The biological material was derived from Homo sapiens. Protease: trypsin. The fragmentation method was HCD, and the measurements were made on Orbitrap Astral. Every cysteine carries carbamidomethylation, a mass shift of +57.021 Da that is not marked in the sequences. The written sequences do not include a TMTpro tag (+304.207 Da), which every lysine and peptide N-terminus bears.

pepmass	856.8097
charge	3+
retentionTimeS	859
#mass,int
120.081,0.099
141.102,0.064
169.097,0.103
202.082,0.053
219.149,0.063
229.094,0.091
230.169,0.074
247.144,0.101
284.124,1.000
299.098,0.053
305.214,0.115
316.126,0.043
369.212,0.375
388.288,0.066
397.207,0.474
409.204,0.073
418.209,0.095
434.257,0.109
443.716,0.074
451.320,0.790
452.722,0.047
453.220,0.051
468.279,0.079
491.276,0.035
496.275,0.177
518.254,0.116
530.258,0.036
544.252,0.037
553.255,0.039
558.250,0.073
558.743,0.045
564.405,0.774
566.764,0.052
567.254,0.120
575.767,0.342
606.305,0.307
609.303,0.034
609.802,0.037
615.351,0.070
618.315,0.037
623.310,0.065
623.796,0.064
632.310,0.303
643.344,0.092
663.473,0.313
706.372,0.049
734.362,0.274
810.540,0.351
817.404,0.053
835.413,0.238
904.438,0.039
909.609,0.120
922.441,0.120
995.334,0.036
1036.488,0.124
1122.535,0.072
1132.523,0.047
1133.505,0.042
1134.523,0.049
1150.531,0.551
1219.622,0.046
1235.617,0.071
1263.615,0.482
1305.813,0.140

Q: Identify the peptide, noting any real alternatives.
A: {"EGDQTSNNIPADIVFVLK": "near certain"}

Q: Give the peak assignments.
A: imm F (120.08) | internal PA-CO (141.10) | internal PA (169.10) | internal SN (202.08) | internal VF-CO (219.15) | internal NN (229.09) | internal VF (247.14) | internal PAD (284.12) | whole tag (305.21) | internal SNN (316.13) | internal IPAD (397.21) | b1 (434.26) | y1 (451.32) | b2 (491.28) | internal PADIV (496.28) | y2 (564.41) | b3 (606.31) | internal PADIVF (643.34) | y3 (663.47) | a4 (706.37) | b4 (734.36) | y4 (810.54) | b5-H2O (817.40) | b5 (835.41) | b6-H2O (904.44) | y5 (909.61) | b6 (922.44) | b7 (1036.49) | a8 (1122.54) | b8-H2O (1132.52) | b8-NH3 (1133.51) | b8 (1150.53) | a9 (1235.62) | b9 (1263.62) | y9 (1305.81)

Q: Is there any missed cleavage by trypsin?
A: No missed sites.

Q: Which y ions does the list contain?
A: y1, y2, y3, y4, y5 and y9.

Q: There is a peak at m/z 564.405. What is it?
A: For m/z 564.405, the assignment is y2: the last 2 residues (LK), charge 1+.